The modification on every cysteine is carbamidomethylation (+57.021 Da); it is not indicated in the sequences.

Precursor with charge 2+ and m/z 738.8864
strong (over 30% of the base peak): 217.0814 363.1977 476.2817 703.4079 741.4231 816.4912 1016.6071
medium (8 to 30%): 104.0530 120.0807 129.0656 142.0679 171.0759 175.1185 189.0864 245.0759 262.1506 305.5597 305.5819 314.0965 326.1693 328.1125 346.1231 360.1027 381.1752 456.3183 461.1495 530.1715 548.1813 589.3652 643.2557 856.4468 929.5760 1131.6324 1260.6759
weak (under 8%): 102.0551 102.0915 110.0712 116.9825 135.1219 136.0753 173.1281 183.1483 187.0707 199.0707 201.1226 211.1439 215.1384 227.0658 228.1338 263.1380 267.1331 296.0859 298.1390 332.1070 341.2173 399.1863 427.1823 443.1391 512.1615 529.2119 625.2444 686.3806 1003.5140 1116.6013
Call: TDEDSILNLLTSR, probable, 90%
Molecular formula: C61H105N17O25 | Theoretical neutral mass: 1475.7468 Da | Error: +7.8 ppm | Matched intensity: 69% | Cleavages seen: 11 of 12 | Source protein: Annexin A5 (Anxa5, P48036) | Precursor neutral mass: 1475.758 Da
Peak identities: y7 816.49, b2 217.08, y6 703.41, y9 1016.61, y4 476.28, y3 363.20, y10 1131.63, a2 189.09, y8 929.58, y1 175.12, y5 589.37, internal DE 245.08, b3 346.12, y2 262.15, internal DED 360.10, b5-H2O 530.17, b4 461.15, y11 1260.68, internal EDS-H2O 314.10, b5 548.18, b6-H2O 643.26, b3-H2O 328.11, immonium E 102.06, internal DE-H2O 227.07, internal SI 201.12, internal LN 228.13, internal LT 215.14, internal EDS 332.11, b4-H2O 443.14, b2-H2O 199.07, internal SI-CO 173.13, internal ILN 341.22, y6-NH3 686.38

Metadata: Sample organism: Mus musculus. Recorded for this sample: treatment: pulsed SILAC heavy lysine diet. Digest: trypsin. Peptide fragmentation: HCD.